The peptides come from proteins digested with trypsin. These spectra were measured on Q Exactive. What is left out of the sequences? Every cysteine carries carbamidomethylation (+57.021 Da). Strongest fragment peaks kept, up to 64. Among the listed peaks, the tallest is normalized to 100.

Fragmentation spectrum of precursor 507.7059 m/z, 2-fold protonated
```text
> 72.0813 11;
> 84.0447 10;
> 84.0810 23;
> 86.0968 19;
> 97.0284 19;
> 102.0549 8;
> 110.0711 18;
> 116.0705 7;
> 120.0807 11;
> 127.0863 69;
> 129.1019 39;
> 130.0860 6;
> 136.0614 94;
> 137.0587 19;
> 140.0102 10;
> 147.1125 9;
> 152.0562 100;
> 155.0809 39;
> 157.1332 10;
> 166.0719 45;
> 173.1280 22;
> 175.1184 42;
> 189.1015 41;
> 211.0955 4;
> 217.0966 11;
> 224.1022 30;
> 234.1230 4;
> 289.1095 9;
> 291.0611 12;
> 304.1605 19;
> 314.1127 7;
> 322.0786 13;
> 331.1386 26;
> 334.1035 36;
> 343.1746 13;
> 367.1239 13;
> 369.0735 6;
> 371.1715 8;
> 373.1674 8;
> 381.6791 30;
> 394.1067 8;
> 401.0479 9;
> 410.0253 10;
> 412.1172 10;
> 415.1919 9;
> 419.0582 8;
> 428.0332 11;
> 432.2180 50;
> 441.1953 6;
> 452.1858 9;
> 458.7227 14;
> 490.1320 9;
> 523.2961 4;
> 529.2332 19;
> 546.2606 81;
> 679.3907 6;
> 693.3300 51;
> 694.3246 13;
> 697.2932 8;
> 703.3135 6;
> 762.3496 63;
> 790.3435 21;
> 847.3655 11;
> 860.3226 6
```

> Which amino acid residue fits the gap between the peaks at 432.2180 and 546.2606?
The match is asparagine (N): gap 114.0426, residue mass 114.0429.

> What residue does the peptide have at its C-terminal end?
Arginine (R)

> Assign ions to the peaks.
546.2606 is y4; 127.0863 is a2; 762.3496 is y6-H3PO4; 693.3300 is y5; 432.2180 is y3; 175.1184 is y1; 155.0809 is b2; 381.6791 is y6-H3PO4++; 224.1022 is b3-H3PO4; 304.1605 is y2; 529.2332 is y4-NH3; 322.0786 is b3; 120.0807 is immonium F; 84.0447 is immonium E-H2O; 415.1919 is y3-NH3; 371.1715 is b4-H3PO4; 102.0549 is immonium E; 860.3226 is y6

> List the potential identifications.
#1 GPS[Phospho]FNQER 99%